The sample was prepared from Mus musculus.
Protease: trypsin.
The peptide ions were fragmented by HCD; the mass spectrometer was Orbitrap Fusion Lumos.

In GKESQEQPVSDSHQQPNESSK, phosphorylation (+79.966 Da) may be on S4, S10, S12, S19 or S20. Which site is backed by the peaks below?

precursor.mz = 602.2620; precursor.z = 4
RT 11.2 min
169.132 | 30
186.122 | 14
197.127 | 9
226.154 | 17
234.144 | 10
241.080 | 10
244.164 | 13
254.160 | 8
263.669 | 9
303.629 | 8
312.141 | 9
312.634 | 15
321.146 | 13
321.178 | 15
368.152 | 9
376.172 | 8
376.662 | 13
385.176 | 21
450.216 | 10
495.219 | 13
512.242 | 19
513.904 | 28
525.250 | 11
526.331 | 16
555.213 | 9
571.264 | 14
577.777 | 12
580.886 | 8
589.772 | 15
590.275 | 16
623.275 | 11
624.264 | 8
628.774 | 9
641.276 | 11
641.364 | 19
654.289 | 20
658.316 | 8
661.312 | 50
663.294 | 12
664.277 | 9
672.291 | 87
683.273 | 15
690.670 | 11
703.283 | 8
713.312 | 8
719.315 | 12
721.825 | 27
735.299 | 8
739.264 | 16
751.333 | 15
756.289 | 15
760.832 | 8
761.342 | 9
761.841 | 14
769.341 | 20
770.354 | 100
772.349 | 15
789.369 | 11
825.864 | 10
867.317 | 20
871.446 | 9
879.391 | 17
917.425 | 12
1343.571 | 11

Putting the modification on S4 matches y14(3+) at 513.904, y12(2+) at 672.291 and y14(2+) at 770.354; putting it on S10 does not. When tested against y14(3+) at 513.904, y12(2+) at 672.291 and y14(2+) at 770.354, the placement at S4 holds and the placement at S12 does not. The ions y6 at 661.312, y12(2+) at 672.291 and y14(2+) at 770.354 fit S4 and not S19. Modified at S4: GKES(ph)QEQPVSDSHQQPNESSK.

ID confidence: high
Matched peaks:
ion	m/z
internal PV-CO	169.132
b2	186.122
internal PV	197.127
y2	234.144
b6-H3PO4(2+)	321.146
y3	321.178
b7-H3PO4(2+)	385.176
y4	450.216
b5-H3PO4	512.242
y14(3+)	513.904
y10(2+)	571.264
internal PVSDSH	623.275
y11(2+)	628.774
y6	661.312
y12-H2O(2+)	663.294
y12(2+)	672.291
y13-NH3(2+)	713.312
y13(2+)	721.825
b6	739.264
y14-H2O(2+)	761.342
y14-NH3(2+)	761.841
b7-H3PO4	769.341
y14(2+)	770.354
y7-NH3	772.349
y7	789.369
y15-NH3(2+)	825.864
b7	867.317
y8	917.425
y12	1343.571